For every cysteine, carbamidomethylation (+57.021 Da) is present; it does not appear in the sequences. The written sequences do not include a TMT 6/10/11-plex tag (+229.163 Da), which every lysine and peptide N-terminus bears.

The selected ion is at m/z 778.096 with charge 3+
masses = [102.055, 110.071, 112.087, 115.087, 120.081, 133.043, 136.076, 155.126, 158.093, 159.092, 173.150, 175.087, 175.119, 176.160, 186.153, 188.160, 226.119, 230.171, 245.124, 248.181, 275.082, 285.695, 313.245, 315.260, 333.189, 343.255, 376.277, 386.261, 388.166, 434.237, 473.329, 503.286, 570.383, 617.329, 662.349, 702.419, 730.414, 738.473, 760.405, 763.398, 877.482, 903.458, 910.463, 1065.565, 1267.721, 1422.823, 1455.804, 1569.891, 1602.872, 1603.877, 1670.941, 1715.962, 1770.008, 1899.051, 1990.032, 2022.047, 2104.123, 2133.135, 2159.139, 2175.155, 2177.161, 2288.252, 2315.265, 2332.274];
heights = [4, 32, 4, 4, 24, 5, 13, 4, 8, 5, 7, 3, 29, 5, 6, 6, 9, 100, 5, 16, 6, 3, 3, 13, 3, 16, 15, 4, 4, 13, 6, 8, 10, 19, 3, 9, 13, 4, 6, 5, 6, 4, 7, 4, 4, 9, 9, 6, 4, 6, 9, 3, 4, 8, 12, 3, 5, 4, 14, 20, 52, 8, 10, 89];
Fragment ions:
175.119: y1 +R
333.189: y3 +AS
434.237: y4 +T
662.349: y6 +VE
763.398: y7 +T
910.463: y8 +F
1267.721: y9 +K
1455.804: y11 +ST
1602.872: y12 +F
1715.962: y13 +I
1990.032: y15 +CN
343.255: b1 +L
503.286: b2 +C
617.329: b3 +N
730.414: b4 +I
877.482: b5 +F
1065.565: b7 +ST
1422.823: b8 +K
1569.891: b9 +F
1670.941: b10 +T
1770.008: b11 +V
1899.051: b12 +E
158.093: y1-NH3
245.124: y2-NH3
315.260: a1
702.419: a4
2332.274: prec
388.166: CNI internal
102.055: Imm-E
112.087: Imm-R-NH3
120.081: Imm-F
133.043: Imm-C(cam)
230.171: whole tag
1603.877: y12+i
Call: LCNIFSTKFTVETASR
Reliability: confident, 99%
Next best: none in contention
Modifications: only the fixed ones
Molecular formula: C98[13C]8H172N24[15N]2O30S
From protein: DNA topoisomerase 2-alpha (TOP2A, P11388)
Residues: 169-184
Taxon: Homo sapiens
Precursor neutral mass: 2331.266 Da
Stretches of unproven order: S6-T7, A14-S15

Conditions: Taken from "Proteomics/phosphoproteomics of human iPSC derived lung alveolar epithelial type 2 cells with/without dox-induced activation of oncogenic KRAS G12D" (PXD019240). This sample is of Homo sapiens origin. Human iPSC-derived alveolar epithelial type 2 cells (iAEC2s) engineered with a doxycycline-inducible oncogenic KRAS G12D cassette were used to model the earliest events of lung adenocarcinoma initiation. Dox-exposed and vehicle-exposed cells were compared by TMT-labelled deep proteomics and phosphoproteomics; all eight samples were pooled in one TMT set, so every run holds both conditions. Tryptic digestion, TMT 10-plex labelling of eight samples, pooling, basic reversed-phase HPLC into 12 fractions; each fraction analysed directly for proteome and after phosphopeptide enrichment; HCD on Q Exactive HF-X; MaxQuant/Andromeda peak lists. Recorded for this sample: strain: iPSC line with NKX2-1 GFP and SFTPC tdTomato reporters; material: iPSC-derived alveolar epithelial type 2 cells; genotype: doxycycline-inducible KRAS G12D in AAVS1; extract: whole proteome; tmt mix: doxycycline vs vehicle. Protein digestion was performed with trypsin. Spectrometer: Q Exactive HF-X. Where isotope peaks gave a fragment's charge, it was converted to its singly charged m/z.